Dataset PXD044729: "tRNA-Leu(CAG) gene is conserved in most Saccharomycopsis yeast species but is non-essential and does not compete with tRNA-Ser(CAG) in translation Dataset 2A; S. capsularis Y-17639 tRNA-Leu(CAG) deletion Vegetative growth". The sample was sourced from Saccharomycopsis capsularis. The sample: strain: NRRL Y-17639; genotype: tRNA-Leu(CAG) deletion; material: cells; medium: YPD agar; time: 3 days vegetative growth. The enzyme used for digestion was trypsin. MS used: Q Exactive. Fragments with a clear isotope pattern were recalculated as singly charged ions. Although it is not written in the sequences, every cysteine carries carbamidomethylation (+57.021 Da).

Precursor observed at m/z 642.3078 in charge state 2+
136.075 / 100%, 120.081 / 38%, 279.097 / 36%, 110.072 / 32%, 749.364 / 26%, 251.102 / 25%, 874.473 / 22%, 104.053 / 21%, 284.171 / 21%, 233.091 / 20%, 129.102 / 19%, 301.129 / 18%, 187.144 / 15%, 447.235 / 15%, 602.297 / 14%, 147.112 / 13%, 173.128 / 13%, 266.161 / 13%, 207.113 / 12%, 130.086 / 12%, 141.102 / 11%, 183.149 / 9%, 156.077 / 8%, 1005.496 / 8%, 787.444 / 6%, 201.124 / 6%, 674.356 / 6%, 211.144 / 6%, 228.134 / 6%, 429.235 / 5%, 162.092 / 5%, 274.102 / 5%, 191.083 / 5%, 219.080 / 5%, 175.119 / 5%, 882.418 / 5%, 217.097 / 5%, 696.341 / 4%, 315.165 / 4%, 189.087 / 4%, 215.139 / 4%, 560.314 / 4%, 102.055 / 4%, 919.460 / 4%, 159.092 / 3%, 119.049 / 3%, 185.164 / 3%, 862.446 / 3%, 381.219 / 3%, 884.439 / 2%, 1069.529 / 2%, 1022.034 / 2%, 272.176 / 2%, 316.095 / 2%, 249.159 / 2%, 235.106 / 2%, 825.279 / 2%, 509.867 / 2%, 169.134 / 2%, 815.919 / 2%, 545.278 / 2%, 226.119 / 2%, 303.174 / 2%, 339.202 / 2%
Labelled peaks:
y1: 147.112
y2: 284.171
y3: 447.235
y4: 560.314
y5: 674.356
y6: 787.444
y7: 874.473
b2: 279.097
y1-H2O: 129.102
y1-NH3: 130.086
y2-H2O: 266.161
y7-NH3^2: 429.235
a2: 251.102
internal SL-CO: 173.128
internal MS-CO: 191.083
internal SL: 201.124
internal MS: 219.080
internal LN: 228.134
internal YH: 301.129
internal SLN: 315.165
immonium M: 104.053
immonium H: 110.072
immonium Y: 136.075
Top hit: YDMSLNIYHK - 0.99
Modified residues: none
Calculated monoisotopic mass: 1282.6016 Da
Bond coverage: 8 of 9